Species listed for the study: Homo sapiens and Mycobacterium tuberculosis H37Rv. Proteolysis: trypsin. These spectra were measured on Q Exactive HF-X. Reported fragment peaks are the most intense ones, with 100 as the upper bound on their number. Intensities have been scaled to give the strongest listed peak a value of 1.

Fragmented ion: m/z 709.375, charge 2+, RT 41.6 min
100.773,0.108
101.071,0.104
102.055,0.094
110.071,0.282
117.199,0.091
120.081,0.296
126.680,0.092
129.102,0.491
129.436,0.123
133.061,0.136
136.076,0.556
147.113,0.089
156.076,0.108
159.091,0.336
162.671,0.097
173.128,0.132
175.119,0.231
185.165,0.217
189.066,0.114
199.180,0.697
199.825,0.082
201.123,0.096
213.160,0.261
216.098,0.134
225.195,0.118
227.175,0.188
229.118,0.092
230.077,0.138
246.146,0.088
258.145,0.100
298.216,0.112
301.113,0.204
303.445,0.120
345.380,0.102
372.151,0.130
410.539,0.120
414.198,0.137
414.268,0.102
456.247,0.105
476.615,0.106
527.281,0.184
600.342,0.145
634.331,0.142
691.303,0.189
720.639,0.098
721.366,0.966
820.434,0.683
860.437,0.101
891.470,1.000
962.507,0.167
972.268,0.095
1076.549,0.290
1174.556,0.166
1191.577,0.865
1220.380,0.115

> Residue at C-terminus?
The residue is arginine (R).

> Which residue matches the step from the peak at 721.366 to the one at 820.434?
Gap of 99.068 observed, consistent with residue mass 99.068 for valine (V).

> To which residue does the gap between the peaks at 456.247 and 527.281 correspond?
The match is alanine (A): gap 71.034, residue mass 71.037.

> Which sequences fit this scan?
{"IIDNAAVSAASMVR": "secure"}

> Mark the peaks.
y1 (175.12), a2 (199.18), internal-ID-28 (201.12), b2 (227.18), internal-ID (229.12), internal-DN (230.08), internal-AVS (258.15), internal-DNA (301.11), internal-DNAA (372.15), internal-IDNA (414.20), b4 (456.25), b5 (527.28), y6 (634.33), y7 (721.37), y8 (820.43), y9 (891.47), y10 (962.51), y11 (1076.55), y12-17 (1174.56), y12 (1191.58)

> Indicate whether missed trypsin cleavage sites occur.
No missed cleavages.